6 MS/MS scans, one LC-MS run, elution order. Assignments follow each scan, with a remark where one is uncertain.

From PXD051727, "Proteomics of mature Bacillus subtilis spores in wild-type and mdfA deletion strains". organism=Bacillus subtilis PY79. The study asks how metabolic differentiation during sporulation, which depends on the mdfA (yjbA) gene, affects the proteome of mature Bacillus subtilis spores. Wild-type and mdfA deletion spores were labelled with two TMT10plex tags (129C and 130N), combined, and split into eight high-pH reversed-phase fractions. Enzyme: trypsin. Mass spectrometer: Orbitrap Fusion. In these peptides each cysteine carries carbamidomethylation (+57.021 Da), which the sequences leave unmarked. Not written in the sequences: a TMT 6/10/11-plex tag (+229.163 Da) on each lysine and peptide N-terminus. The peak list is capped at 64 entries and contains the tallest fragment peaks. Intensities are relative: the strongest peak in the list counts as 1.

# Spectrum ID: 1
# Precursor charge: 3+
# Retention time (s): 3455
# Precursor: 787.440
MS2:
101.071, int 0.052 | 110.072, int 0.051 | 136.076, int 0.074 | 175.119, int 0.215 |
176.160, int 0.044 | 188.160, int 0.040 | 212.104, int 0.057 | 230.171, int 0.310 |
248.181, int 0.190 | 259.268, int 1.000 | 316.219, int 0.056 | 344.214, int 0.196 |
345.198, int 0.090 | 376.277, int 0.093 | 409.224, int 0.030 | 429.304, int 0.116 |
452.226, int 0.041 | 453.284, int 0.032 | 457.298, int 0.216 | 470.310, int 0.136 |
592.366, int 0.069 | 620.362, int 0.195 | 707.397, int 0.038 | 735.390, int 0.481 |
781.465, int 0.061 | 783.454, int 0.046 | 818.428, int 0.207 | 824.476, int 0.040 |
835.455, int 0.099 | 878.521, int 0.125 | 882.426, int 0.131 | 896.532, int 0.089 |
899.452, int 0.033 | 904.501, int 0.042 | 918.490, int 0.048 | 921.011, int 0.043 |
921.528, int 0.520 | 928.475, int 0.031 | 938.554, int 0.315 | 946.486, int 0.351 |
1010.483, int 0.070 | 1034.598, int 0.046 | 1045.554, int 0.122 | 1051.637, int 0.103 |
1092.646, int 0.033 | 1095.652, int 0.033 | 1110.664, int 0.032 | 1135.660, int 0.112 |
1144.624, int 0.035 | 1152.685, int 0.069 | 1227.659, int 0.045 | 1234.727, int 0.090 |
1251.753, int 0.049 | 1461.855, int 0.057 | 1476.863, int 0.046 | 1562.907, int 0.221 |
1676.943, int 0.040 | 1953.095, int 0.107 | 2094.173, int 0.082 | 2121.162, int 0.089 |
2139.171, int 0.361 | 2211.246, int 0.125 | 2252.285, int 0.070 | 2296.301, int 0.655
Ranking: {"NIYN(+0.98)M(+15.99)QVVTIPTNRPVVR": "99%"}
Matched peaks: 175.119 y1, 470.310 y4, 938.554 y8, 1051.637 y9, 1152.685 y10, 1251.753 y11, 344.214 b1, 457.298 b2, 620.362 b3, 735.390 b4, 882.426 b5, 1010.483 b6, 453.284 y4-NH3, 824.476 y7-NH3, 921.528 y8-NH3, 1135.660 y10-NH3, 1234.727 y11-NH3, 1461.855 y13-NH3, 1676.943 y15-CH4SO, 1953.095 y17-CH4SO, 818.428 b5-CH4SO, 946.486 b6-CH4SO, 1045.554 b7-CH4SO, 1144.624 b8-CH4SO, 316.219 a1, 429.304 a2, 592.366 a3, 707.397 a4, 101.071 imm. Q, 136.076 imm. Y, 230.171 whole tag

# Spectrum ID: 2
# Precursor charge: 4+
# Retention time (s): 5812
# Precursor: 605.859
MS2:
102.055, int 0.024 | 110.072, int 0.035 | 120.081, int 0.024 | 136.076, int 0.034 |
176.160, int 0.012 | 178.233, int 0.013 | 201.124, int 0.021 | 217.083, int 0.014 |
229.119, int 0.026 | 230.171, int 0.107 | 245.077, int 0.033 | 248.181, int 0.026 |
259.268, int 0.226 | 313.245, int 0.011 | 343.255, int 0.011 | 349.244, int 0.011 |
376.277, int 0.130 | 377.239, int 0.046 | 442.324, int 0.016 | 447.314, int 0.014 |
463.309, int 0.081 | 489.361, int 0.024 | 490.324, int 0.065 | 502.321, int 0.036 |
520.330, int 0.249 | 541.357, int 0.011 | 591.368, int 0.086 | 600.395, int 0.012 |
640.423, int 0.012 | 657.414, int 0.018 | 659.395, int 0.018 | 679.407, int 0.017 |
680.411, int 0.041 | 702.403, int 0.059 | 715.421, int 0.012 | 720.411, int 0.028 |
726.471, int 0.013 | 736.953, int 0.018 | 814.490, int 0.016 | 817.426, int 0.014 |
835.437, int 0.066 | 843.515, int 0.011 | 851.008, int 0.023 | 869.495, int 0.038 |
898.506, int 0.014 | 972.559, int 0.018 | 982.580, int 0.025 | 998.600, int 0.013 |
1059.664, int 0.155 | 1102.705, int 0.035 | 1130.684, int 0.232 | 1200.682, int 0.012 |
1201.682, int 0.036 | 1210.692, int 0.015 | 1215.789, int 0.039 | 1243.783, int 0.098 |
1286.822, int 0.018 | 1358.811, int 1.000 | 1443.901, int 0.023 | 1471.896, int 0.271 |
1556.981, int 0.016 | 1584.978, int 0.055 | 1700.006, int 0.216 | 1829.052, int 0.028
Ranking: {"FLPDKAIDLIDEAGSK with an M+1 precursor": "99%"}
Matched peaks: 376.277 y1, 463.309 y2, 520.330 y3, 591.368 y4, 720.411 y5, 835.437 y6, 377.239 b1, 490.324 b2, 702.403 b4, 1059.664 b5, 1243.783 b7, 1358.811 b8, 1471.896 b9, 1584.978 b10, 1700.006 b11, 1829.052 b12, 502.321 y3-H2O, 817.426 y6-H2O, 349.244 a1, 1215.789 a7, 1443.901 a9, 1556.981 a10, 201.124 int(ID-CO), 217.083 int(DE-CO), 229.119 int(ID), 245.077 int(DE), 657.414 int(DKAI), 869.495 int(PDKAID), 102.055 imm. E, 120.081 imm. F, 230.171 whole tag

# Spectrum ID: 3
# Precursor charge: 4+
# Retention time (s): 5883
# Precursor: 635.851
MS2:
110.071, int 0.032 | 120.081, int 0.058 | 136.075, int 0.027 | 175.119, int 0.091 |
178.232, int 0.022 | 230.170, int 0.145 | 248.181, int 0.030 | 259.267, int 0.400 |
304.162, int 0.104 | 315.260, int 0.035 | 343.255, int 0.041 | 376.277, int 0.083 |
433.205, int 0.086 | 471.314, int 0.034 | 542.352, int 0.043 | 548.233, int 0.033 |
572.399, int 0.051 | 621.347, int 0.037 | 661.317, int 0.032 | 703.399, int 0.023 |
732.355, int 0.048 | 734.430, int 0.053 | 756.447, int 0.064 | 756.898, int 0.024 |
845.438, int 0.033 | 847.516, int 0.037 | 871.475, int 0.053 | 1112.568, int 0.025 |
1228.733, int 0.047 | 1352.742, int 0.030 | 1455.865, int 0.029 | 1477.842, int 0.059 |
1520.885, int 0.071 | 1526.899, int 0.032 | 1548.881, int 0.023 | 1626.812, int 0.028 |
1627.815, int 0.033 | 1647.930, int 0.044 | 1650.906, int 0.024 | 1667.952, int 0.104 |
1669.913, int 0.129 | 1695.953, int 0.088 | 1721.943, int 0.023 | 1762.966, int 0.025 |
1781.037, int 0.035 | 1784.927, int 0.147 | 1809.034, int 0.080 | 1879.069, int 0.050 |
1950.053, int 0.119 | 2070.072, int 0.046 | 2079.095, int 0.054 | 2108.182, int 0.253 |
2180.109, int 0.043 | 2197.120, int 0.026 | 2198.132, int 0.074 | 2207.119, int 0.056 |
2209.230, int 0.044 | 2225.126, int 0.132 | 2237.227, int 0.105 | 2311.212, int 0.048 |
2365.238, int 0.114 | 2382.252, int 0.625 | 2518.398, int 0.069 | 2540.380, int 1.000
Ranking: unassigned

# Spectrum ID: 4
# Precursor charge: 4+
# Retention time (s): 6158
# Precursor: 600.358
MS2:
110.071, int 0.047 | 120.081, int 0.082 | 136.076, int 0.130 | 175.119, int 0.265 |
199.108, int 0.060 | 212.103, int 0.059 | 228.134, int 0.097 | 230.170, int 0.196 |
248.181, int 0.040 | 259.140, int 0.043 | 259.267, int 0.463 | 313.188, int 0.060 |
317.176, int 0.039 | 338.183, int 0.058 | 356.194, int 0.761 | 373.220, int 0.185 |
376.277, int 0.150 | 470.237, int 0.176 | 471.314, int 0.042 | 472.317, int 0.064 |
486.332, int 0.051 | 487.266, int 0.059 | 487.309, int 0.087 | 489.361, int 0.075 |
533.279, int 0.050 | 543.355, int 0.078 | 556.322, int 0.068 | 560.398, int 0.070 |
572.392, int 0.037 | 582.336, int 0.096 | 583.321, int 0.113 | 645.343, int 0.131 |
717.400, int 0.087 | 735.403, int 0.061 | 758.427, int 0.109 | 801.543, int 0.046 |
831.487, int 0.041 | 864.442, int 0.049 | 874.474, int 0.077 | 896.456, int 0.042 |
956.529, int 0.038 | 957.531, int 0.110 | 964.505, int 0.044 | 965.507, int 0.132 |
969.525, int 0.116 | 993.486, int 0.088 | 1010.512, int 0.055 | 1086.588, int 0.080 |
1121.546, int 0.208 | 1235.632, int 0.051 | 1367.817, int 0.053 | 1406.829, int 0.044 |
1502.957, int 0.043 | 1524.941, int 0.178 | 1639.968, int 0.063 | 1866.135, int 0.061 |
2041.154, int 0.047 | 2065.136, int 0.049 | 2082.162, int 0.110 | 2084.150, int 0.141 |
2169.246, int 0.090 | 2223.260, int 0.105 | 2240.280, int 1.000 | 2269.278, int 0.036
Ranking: no confident match

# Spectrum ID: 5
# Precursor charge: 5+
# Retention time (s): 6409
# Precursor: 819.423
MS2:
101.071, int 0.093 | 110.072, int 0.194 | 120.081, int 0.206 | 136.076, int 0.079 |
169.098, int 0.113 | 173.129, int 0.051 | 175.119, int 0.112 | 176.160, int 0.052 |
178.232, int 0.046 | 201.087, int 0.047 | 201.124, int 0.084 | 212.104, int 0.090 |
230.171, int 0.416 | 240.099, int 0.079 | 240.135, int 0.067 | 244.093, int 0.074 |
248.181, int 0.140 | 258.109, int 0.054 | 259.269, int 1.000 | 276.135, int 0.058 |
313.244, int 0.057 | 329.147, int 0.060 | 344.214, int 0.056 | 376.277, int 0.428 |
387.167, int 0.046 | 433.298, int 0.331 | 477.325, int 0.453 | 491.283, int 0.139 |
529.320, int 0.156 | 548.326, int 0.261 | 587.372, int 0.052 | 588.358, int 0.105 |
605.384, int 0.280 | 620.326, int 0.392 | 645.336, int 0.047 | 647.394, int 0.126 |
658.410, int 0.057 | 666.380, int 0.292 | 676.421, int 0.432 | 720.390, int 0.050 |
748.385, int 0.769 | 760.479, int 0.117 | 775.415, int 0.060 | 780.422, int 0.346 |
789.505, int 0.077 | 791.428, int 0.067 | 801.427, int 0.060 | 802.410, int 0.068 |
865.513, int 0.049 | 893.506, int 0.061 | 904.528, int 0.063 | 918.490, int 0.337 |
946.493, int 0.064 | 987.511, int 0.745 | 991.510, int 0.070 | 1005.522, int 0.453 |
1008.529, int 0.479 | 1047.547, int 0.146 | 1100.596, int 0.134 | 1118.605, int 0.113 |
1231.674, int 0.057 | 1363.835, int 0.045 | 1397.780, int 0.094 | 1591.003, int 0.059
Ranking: {"NFEQAVSIIAEQFQAM(+15.99)KN(+0.98)GDFSEQDIAQTK with an M+1 precursor": "80%", "none of these": "20%"}
Matched peaks: 376.277 y1, 477.325 y2, 605.384 y3, 676.421 y4, 789.505 y5, 904.528 y6, 344.214 b1, 491.283 b2, 620.326 b3, 748.385 b4, 918.490 b6, 1005.522 b7, 1118.605 b8, 587.372 y3-H2O, 588.358 y3-NH3, 658.410 y4-H2O, 987.511 b7-H2O, 1100.596 b8-H2O, 720.390 a4, 173.129 int(SI-CO), 201.087 int(AE), 201.124 int(SI), 240.099 int(EQ-H2O), 244.093 int(QD), 258.109 int(EQ), 276.135 int(QF), 329.147 int(EQA), 101.071 imm. Q, 120.081 imm. F, 230.171 whole tag

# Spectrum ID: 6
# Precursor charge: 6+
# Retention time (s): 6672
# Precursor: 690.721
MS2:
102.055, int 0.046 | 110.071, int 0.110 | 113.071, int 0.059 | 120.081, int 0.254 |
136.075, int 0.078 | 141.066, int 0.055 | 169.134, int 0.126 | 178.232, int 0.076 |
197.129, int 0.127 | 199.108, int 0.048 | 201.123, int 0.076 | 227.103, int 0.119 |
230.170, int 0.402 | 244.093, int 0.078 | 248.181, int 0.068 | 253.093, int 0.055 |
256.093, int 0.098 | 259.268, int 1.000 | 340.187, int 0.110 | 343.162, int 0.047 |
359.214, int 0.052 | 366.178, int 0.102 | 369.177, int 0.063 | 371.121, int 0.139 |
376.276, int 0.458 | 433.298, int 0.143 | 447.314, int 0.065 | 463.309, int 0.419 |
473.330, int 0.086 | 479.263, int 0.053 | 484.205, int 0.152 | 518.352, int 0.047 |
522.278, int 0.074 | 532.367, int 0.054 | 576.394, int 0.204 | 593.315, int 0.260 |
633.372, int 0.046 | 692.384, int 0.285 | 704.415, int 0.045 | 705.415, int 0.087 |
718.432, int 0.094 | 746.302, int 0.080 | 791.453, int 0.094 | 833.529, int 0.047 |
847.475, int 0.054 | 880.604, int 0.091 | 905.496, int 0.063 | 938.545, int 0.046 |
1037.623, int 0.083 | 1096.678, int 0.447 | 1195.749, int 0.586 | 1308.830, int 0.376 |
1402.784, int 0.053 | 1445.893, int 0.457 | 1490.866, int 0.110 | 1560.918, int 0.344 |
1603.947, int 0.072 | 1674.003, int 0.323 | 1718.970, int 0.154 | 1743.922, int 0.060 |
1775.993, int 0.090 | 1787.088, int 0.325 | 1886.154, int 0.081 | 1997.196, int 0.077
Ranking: {"EYAVVNLDKLN(+0.98)GFAEGTEVTPELLLETGVISK with an M+2 precursor": "90%"}
Matched peaks: 376.276 y1, 463.309 y2, 576.394 y3, 833.529 y6, 359.214 b1, 522.278 b2, 593.315 b3, 692.384 b4, 791.453 b5, 905.496 b6, 1490.866 b9, 1603.947 b10, 1718.970 b11, 1775.993 b12, 340.187 int(PEL), 343.162 int(NLD), 102.055 imm. E, 120.081 imm. F, 136.075 imm. Y, 230.170 whole tag